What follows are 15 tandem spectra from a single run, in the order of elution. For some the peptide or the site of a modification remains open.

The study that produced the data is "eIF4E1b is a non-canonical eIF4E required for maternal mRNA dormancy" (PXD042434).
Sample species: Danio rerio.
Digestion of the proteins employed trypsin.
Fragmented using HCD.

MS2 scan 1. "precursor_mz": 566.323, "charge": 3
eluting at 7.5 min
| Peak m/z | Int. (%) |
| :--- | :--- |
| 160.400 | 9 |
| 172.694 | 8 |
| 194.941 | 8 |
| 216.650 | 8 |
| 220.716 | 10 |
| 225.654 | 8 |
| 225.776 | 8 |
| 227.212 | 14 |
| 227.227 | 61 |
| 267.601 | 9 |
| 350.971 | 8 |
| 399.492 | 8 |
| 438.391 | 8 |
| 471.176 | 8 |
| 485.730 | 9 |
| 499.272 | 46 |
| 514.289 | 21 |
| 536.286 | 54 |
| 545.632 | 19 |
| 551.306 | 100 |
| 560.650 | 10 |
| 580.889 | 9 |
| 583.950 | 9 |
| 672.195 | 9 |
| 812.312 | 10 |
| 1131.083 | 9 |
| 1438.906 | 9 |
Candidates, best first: unknown

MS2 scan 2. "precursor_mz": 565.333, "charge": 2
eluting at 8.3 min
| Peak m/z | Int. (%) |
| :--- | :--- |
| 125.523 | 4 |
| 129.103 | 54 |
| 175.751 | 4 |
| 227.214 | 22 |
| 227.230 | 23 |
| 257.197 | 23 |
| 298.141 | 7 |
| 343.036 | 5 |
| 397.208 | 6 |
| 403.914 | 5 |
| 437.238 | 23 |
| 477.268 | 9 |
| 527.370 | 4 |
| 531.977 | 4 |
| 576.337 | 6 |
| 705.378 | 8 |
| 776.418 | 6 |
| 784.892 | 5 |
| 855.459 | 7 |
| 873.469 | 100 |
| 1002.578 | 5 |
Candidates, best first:
1) KKPAEVSGSVK (98%)
Labelled peaks: 129.103 [y1-18] | 257.197 [b2] | 298.141 [int PAE] | 397.208 [int PAEV] | 437.238 [y9(2+)] | 477.268 [y5] | 576.337 [y6] | 705.378 [y7] | 776.418 [y8] | 855.459 [y9-18] | 873.469 [y9]

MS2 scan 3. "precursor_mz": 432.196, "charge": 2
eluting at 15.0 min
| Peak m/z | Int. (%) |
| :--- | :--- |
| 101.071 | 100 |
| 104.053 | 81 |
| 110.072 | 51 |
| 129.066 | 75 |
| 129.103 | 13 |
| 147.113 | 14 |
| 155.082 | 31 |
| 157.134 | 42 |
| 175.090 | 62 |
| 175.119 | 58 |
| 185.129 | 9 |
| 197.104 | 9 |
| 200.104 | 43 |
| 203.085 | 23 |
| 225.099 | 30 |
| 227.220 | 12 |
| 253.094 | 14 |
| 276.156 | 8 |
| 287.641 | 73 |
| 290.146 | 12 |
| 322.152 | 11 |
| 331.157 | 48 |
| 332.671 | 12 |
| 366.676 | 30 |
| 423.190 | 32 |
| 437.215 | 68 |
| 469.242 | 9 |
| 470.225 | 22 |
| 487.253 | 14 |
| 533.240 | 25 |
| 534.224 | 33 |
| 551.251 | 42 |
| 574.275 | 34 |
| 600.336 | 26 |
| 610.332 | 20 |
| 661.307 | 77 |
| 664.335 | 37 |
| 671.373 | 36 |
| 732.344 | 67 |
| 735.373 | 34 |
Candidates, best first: not identified

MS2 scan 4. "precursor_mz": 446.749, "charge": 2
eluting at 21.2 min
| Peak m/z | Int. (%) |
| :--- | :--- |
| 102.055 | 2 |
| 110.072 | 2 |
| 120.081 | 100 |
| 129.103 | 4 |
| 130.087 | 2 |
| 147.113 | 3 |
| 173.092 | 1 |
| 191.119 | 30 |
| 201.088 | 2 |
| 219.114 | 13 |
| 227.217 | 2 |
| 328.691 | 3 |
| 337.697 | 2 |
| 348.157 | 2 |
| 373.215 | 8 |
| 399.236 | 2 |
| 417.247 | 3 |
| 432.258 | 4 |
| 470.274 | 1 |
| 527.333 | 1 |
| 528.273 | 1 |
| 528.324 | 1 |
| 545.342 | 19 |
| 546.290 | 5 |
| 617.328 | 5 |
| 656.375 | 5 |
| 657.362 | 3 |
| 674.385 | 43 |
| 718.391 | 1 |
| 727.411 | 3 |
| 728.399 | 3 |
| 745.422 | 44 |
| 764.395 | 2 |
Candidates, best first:
1) FAELREK (85%)
Labelled peaks: 102.055 [immonium E] | 120.081 [immonium F] | 129.103 [y1-18] | 130.087 [y1-17] | 147.113 [y1] | 173.092 [int AE-28] | 191.119 [a2] | 201.088 [int AE] | 219.114 [b2] | 328.691 [y5-18(2+)] | 337.697 [y5(2+)] | 348.157 [b3] | 373.215 [y6(2+)] | 399.236 [int ELR] | 432.258 [y3] | 470.274 [int AELR] | 527.333 [y4-18] | 545.342 [y4] | 656.375 [y5-18] | 657.362 [y5-17] | 674.385 [y5] | 727.411 [y6-18] | 728.399 [y6-17] | 745.422 [y6]

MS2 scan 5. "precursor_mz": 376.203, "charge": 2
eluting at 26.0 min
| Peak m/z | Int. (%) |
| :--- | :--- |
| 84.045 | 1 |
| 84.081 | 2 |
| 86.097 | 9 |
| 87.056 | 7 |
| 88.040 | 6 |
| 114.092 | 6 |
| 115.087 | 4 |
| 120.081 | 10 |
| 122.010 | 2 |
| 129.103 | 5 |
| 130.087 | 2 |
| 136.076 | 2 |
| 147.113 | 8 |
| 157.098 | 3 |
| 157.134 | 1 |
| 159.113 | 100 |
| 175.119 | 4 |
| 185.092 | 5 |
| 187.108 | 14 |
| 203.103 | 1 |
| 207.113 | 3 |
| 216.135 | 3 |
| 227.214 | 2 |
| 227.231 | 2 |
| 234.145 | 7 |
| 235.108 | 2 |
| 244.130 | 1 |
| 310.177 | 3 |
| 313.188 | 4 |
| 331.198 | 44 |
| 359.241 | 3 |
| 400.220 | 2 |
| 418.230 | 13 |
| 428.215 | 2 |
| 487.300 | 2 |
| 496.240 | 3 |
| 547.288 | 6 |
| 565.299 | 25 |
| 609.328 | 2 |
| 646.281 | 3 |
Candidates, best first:
1) SVFSPSK (95%)
Labelled peaks: 84.081 [immonium K-17] | 120.081 [immonium F] | 129.103 [y1-18] | 130.087 [y1-17] | 147.113 [y1] | 157.098 [int SP-28] | 159.113 [a2] | 185.092 [int SP] | 187.108 [b2] | 207.113 [int FS-28] | 216.135 [y2-18] | 234.145 [y2] | 235.108 [int FS] | 313.188 [y3-18] | 331.198 [y3] | 400.220 [y4-18] | 418.230 [y4] | 547.288 [y5-18] | 565.299 [y5]

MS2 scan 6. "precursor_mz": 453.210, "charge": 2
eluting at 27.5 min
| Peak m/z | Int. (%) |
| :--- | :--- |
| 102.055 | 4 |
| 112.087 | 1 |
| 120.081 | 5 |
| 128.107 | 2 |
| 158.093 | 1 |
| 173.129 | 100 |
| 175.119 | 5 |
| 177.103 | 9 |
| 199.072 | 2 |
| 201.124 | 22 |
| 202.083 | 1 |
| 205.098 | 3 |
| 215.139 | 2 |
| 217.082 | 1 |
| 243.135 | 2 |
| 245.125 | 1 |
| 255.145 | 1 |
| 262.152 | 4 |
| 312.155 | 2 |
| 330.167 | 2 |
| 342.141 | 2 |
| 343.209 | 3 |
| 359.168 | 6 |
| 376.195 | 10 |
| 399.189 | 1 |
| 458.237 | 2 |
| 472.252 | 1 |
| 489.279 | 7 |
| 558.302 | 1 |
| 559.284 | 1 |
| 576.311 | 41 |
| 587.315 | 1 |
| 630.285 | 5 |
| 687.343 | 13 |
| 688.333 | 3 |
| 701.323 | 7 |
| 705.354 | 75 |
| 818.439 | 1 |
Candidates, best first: none found
Several fragments fit a peptide of similar m/z: SLESINSR/2 at m/z 453.24, with 175.119 [y1] | 201.124 [b2] | 262.152 [y2] | 330.167 [b3] | 376.195 [y3] | 489.279 [y4] | 576.311 [y5] | 705.354 [y6] | 818.439 [y7]

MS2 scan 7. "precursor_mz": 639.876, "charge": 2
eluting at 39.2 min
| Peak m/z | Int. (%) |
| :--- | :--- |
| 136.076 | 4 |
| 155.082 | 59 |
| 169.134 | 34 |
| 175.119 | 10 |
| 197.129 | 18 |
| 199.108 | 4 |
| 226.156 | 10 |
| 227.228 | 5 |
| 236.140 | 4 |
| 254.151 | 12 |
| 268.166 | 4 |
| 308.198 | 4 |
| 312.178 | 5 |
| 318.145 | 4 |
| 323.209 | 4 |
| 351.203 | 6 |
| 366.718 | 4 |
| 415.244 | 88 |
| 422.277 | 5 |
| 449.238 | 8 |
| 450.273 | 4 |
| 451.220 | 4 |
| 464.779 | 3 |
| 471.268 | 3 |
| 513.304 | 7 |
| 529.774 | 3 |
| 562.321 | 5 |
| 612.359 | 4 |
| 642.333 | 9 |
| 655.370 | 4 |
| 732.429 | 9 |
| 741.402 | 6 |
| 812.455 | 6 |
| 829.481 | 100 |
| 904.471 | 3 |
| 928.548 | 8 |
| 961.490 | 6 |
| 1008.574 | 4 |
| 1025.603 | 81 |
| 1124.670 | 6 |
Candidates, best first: unknown

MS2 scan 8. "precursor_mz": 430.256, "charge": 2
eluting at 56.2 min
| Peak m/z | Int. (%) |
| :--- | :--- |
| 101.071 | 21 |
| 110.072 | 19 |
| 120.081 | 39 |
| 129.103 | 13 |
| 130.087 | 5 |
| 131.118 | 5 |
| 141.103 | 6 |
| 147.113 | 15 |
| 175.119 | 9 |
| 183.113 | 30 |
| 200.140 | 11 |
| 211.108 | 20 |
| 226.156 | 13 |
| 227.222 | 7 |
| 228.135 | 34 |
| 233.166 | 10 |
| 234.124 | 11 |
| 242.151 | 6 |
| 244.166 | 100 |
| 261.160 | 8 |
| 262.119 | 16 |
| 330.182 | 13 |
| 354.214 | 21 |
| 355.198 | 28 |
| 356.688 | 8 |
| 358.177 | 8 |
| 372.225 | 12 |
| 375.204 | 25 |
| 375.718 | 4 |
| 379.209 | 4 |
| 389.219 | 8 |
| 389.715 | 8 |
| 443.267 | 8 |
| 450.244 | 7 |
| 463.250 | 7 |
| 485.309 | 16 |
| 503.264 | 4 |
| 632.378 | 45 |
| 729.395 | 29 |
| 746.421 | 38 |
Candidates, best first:
1) LNFLQPK (98%)
Labelled peaks: 101.071 [immonium Q] | 120.081 [immonium F] | 129.103 [y1-18] | 130.087 [y1-17] | 147.113 [y1] | 200.140 [a2] | 211.108 [b2-17] | 226.156 [y2-18] | 228.135 [b2] | 233.166 [int FL-28] | 234.124 [int NF-28] | 242.151 [int LQ] | 244.166 [y2] | 261.160 [int FL] | 262.119 [int NF] | 354.214 [y3-18] | 355.198 [y3-17] | 358.177 [b3-17] | 372.225 [y3] | 375.204 [b3] | 389.219 [int FLQ] | 485.309 [y4] | 503.264 [int NFLQ] | 632.378 [y5] | 729.395 [y6-17] | 746.421 [y6]

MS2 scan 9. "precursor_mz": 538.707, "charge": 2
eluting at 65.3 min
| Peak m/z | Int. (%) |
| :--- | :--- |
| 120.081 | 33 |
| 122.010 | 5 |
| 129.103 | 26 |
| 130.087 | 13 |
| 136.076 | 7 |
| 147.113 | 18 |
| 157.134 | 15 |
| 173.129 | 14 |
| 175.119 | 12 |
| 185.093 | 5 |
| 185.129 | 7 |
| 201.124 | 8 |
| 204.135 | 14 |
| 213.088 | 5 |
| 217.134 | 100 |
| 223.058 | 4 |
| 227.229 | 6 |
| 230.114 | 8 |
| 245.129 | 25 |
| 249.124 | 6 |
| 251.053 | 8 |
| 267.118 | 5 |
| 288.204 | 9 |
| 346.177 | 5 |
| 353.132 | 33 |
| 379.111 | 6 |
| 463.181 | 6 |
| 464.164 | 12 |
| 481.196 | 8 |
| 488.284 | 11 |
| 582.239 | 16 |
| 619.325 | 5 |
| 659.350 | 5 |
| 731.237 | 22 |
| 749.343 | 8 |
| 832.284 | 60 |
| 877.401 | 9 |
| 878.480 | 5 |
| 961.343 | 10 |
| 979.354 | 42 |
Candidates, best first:
1) TFTC[+45.9877]PQC[+45.9877]GK (80%)
Labelled peaks: 120.081 [immonium F] | 129.103 [y1-18] | 130.087 [y1-17] | 147.113 [y1] | 204.135 [y2] | 249.124 [b2] | 353.132 [y3] | 463.181 [y4-18] | 464.164 [y4-17] | 481.196 [y4]

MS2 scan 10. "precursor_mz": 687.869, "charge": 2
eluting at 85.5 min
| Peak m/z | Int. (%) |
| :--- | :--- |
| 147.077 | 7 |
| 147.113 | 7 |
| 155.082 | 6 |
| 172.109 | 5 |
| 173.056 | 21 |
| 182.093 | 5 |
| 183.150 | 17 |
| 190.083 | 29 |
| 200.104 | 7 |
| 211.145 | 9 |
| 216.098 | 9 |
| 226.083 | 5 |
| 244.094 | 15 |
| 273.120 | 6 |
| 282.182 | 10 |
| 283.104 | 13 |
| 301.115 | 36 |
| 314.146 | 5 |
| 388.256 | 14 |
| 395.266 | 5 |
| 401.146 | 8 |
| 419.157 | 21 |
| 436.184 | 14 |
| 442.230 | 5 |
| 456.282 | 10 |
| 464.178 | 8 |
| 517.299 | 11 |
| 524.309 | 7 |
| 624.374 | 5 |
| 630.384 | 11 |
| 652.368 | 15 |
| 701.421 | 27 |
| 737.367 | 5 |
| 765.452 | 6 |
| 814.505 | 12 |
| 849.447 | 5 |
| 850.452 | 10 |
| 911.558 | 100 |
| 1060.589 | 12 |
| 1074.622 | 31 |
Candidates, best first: unknown

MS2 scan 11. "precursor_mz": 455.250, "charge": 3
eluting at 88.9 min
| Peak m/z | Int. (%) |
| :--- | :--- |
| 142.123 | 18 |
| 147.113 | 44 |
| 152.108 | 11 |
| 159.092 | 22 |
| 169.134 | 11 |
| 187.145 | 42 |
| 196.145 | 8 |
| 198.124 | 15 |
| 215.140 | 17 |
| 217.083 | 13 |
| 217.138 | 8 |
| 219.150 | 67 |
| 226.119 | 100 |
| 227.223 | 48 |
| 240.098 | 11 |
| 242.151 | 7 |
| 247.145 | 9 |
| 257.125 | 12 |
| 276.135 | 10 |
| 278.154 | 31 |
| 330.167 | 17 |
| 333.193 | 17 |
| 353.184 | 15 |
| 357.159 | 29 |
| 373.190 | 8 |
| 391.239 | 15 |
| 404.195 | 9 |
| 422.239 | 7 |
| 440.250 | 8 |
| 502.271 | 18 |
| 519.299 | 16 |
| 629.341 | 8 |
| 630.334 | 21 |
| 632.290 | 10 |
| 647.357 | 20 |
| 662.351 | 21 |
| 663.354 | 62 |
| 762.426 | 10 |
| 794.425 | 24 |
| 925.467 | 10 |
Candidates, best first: unassigned

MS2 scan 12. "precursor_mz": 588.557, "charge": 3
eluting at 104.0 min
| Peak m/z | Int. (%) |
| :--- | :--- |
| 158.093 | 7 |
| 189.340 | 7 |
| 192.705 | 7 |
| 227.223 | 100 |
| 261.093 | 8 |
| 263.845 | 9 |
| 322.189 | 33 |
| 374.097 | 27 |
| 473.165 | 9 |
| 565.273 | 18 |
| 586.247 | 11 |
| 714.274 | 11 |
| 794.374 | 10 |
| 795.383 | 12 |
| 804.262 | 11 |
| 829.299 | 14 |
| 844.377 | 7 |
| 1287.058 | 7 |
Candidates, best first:
1) SC[+45.9877]HVLSC[+45.9877]IDC[+45.9877]GADFR (90%)
Labelled peaks: 158.093 [y1-17] | 322.189 [y2] | 374.097 [b3] | 473.165 [b4] | 565.273 [y5] | 586.247 [b5] | 714.274 [y6] | 804.262 [b7-18] | 829.299 [y7]

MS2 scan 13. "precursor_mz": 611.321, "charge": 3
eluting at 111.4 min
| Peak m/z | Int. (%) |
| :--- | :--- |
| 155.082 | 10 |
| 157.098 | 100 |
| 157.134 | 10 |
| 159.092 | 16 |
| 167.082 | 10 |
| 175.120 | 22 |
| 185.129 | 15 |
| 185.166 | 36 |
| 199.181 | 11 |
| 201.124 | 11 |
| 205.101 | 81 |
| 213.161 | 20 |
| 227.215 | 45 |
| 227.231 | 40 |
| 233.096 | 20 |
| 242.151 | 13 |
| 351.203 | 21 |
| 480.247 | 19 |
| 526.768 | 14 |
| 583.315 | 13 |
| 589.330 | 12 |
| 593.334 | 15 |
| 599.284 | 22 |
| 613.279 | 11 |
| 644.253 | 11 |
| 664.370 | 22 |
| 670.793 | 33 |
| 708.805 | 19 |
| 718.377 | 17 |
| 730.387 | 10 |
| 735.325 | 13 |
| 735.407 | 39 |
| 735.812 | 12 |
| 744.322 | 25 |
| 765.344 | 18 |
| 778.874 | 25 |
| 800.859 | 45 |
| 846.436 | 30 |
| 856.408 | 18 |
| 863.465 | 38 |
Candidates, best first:
1) VLGVEDNEIQAALEGFK (99%)
Labelled peaks: 185.166 [a2] | 213.161 [b2] | 351.203 [y3] | 480.247 [y4] | 593.334 [y5] | 664.370 [y6] | 718.377 [y7-17] | 735.407 [y7] | 846.436 [y8-17] | 856.408 [b8] | 863.465 [y8]

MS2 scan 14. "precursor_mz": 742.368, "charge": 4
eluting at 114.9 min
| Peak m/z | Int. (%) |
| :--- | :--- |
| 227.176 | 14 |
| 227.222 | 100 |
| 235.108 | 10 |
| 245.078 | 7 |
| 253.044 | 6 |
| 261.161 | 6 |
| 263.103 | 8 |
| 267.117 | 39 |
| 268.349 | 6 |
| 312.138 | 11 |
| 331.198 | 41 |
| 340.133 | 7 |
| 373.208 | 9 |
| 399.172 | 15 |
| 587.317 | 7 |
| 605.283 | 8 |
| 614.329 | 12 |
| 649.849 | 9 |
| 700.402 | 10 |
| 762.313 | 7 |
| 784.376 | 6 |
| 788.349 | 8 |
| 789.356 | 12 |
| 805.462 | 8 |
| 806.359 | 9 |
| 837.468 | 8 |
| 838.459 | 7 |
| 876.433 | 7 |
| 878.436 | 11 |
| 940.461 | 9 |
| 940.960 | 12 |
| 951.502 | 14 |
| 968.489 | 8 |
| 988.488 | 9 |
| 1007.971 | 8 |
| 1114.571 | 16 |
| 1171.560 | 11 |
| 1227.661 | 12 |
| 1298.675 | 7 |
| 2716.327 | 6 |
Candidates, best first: unidentified

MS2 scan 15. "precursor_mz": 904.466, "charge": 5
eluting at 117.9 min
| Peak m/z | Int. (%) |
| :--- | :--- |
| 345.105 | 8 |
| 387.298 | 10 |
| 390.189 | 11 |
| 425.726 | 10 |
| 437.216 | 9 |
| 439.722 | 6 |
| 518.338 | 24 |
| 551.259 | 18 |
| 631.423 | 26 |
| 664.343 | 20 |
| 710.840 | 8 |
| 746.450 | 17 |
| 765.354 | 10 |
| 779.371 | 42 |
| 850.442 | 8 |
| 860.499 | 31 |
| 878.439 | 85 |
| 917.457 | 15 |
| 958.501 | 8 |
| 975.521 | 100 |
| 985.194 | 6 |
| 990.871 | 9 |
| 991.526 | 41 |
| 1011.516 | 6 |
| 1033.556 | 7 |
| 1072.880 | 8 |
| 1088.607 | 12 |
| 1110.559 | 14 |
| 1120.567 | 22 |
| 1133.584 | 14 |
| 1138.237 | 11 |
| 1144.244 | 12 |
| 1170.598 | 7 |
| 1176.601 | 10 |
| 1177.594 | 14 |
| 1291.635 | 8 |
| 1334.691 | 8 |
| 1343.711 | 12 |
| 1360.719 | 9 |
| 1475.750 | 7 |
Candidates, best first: unassigned